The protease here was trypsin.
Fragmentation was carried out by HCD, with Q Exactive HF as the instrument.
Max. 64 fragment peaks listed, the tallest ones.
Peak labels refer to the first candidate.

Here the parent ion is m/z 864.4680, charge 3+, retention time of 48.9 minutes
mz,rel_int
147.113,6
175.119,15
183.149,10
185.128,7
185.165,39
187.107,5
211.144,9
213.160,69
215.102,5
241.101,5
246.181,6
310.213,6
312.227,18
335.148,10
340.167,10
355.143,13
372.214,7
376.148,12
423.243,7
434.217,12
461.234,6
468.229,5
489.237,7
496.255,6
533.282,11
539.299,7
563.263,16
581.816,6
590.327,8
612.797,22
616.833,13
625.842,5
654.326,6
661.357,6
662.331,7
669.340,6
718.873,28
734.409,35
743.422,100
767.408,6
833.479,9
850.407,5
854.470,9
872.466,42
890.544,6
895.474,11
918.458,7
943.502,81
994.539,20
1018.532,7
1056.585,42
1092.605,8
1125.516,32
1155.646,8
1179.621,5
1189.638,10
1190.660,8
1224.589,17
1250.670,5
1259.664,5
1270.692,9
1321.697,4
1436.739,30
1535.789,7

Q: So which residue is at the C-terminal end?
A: Arginine [R].

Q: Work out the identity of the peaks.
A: y1 +R (175.119), y2 +C[Carbamidomethyl] (335.148), y3 +V (434.217), y4 +V (533.282), y6 +PI (743.422), y6(2+) (372.214), y7 +E (872.466), y8 +A (943.502), y9 +L (1056.585), y10 +V (1155.646), y11 +D (1270.692), b2 +VI (213.160), b3 +V (312.227), b8 (890.544), b10 +SD (1092.605), b11(2+) +S (590.327), b12 +A (1250.670), b12(2+) (625.842), b13 +A (1321.697), b13(2+) (661.357), b14 +D (1436.739), b14(2+) (718.873), b15 +V (1535.789), b12-H2O(2+) (616.833), a2 (185.165), internal PI-CO (183.149), internal LA (185.128), internal DV-CO (187.107), internal PI (211.144), internal DV (215.102), internal IVP (310.213)

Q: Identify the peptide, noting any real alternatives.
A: VIVPRPDISDSAADVLAEPIVVC[Carbamidomethyl]R - near certain, 99%